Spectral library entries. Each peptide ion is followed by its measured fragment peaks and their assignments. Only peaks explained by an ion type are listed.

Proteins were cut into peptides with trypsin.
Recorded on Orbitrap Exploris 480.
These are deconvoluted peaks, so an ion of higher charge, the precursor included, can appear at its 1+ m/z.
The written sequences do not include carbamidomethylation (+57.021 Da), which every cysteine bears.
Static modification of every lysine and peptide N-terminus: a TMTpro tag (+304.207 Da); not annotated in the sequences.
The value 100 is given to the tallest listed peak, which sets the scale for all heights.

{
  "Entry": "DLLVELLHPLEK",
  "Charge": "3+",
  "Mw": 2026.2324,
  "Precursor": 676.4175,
  "peakList": [[110.071, 98.0, "imm(H)"], [229.118, 12.1, "int(VE)"], [305.213, 6.9, "whole tag"], [420.240, 15.6, "b1+"], [451.319, 34.8, "y1+"], [455.276, 7.3, "y5-H2O++"], [533.323, 9.0, "b2+"], [580.360, 31.7, "y2+"], [646.408, 44.0, "b3+"], [693.444, 14.7, "y3+"], [745.476, 25.1, "b4+"], [790.497, 100.0, "y4+"], [874.518, 64.5, "b5+"], [909.550, 4.4, "y5-H2O+"], [987.602, 49.9, "b6+"], [1100.686, 28.2, "b7+"], [1237.745, 4.3, "b8+"]]
}
Confidence in the match: 0.99

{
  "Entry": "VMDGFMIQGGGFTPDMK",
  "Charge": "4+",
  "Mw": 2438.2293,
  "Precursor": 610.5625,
  "peakList": [[120.080, 100.0, "imm(F)"], [305.213, 28.8, "whole tag"], [404.282, 22.0, "b1+"], [451.318, 42.7, "y1+"], [535.322, 11.3, "b2+"], [582.359, 20.9, "y2+"], [650.349, 12.6, "b3+"], [697.385, 26.5, "y3+"], [707.370, 48.1, "b4+"], [794.438, 22.4, "y4+"], [826.442, 27.2, "a5+"], [854.438, 70.1, "b5+"], [957.487, 11.1, "a6+"], [985.479, 33.5, "b6+"]]
}
Confidence in the match: 0.99